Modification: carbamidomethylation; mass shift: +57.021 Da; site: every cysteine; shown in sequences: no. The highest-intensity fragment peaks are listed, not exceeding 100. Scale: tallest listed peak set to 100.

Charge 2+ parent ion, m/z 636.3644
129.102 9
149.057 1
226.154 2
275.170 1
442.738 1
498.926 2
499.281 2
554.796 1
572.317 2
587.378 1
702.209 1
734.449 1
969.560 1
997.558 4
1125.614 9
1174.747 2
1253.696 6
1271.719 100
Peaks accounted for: y2 +QK at 275.170, y9++ at 572.317, b7++ at 442.738, b8 +L at 997.558, b8++ at 499.281, b9 +Q at 1125.614, y1-H2O at 129.102, b9-NH3++ at 554.796, a8 at 969.560, p at 1271.719
Best candidate: KVRESHFLQK
ID confidence: 90%
Modifications: none | Mass error: -0.3 ppm | Intensity explained: 89% | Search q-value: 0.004 | Protein's organism: Homo sapiens | Order not fixed by the main ion series: V2-F7

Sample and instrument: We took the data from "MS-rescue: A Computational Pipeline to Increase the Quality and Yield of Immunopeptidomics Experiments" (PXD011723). The sample comes from Homo sapiens. The samples were not digested with a protease. Acquisition instrument: Orbitrap Fusion Lumos.